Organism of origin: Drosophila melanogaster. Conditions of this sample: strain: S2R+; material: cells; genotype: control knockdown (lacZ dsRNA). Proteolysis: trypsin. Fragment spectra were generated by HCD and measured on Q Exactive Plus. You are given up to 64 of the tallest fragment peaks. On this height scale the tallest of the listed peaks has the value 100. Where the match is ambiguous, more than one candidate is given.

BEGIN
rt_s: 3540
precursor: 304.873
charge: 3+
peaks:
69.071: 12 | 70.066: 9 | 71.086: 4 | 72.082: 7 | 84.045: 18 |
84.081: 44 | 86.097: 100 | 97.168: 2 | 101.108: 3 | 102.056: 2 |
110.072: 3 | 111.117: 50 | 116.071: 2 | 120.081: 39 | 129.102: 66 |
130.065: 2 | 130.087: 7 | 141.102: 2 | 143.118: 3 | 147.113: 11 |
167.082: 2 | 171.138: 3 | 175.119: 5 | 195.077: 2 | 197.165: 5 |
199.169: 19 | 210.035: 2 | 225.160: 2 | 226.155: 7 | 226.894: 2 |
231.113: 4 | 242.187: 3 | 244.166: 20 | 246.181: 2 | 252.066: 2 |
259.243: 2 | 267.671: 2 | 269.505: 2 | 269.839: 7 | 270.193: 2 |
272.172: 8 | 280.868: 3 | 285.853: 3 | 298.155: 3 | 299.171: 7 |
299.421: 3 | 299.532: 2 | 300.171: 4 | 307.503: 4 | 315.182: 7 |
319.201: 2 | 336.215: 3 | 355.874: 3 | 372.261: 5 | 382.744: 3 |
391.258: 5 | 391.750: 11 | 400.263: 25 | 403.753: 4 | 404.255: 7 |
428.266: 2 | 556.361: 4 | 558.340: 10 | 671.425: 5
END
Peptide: IKIWKPK (confidence 99%)
PTMs: none
Elemental formula: C46H77N11O8
Calculated monoisotopic mass: 911.5957 Da
Intensity explained: 55%
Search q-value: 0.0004
Precursor neutral mass: 911.597 Da
Labelled peaks:
70.07: imm(P)
84.08: imm(K-NH3)
86.10: imm(L/I)
101.11: imm(K)
129.10: y1-H2O
130.09: y1-NH3
147.11: y1
225.16: b2-NH3
226.16: y2-H2O
242.19: b2
244.17: y2
336.22: y5(2+)
372.26: y3
391.75: y6-NH3(2+)
400.26: y6(2+)
428.27: internal KIW
556.36: internal KIWK
558.34: y4
671.43: y5